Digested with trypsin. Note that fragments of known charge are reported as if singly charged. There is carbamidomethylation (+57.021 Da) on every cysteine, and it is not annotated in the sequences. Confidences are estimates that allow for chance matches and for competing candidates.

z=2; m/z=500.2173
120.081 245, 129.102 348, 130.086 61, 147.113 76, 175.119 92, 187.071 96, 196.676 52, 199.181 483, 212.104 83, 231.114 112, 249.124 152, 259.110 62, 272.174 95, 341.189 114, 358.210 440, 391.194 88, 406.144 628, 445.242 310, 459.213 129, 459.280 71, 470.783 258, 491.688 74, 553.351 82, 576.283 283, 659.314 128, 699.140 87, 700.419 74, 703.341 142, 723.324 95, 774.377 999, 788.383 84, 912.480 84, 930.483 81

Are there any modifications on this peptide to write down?
Yes, oxidation on M3.

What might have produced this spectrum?
EFM(+15.99)MSPNK, 99%

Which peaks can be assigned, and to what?
imm F (120.08) | y1-H2O (129.10) | y1-NH3 (130.09) | y1 (147.11) | a2 (249.12) | b2-H2O (259.11) | y3 (358.21) | b3-H2O (406.14) | y4 (445.24) | y5 (576.28) | y6 (723.32)

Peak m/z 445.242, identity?
Peak at m/z 445.242, assigned y4: the last 4 residues (SPNK), charge 1+.

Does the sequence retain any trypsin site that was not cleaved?
The peptide contains none.

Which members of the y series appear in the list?
y1, y3, y4, y5 and y6.

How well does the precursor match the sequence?
The expected m/z is 500.2173, making the error -0.1 ppm.